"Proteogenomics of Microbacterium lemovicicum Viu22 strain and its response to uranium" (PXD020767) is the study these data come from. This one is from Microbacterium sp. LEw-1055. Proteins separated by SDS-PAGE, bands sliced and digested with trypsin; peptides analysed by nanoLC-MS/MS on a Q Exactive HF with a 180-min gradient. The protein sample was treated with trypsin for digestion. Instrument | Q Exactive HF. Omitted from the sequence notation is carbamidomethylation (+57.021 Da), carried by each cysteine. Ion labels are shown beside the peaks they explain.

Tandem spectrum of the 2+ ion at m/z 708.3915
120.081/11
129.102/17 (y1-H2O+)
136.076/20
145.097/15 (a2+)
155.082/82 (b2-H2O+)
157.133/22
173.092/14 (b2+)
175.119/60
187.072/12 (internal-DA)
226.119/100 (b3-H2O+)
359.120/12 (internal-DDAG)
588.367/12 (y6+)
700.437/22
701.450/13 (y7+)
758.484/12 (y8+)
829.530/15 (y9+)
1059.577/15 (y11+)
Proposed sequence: ATALDDAGIAASVLK - probable
Modified residues: none; Precursor error: +1.2 ppm; Observed mass: 1414.768 Da; Residues whose order the peaks leave open: A1-T2, A3-L4, A10-K15